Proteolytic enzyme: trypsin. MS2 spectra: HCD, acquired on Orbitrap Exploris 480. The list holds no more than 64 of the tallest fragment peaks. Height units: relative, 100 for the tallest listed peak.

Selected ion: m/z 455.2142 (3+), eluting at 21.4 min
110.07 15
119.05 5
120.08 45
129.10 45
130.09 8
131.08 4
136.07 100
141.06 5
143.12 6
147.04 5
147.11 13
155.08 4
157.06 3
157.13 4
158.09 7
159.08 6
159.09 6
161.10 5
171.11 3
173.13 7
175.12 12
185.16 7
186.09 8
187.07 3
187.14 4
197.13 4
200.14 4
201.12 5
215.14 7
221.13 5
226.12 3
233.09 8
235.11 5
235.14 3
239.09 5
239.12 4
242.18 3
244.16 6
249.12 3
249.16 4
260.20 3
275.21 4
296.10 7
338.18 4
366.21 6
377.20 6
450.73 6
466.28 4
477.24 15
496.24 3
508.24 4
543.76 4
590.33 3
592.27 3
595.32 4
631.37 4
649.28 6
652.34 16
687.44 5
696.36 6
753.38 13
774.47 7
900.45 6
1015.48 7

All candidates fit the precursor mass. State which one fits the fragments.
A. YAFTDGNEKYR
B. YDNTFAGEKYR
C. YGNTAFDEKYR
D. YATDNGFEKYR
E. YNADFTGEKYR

YNADFTGEKYR (E).

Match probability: 99%
Assigned peaks: {"175.12": "y1 +R", "338.18": "y2 +Y", "466.28": "y3 +K", "595.32": "y4 +E", "652.34": "y5 +G", "753.38": "y6 +T", "377.20": "y6^2", "900.45": "y7 +F", "450.73": "y7^2", "1015.48": "y8 +D", "508.24": "y8^2", "543.76": "y9^2 +A", "158.09": "y1-NH3", "592.27": "y10-NH3^2", "131.08": "int TG-CO", "141.06": "int TG-H2O", "159.08": "int TG", "186.09": "int NA", "187.07": "int AD", "221.13": "int FT-CO", "249.12": "int FT", "120.08": "immonium F", "136.07": "immonium Y"}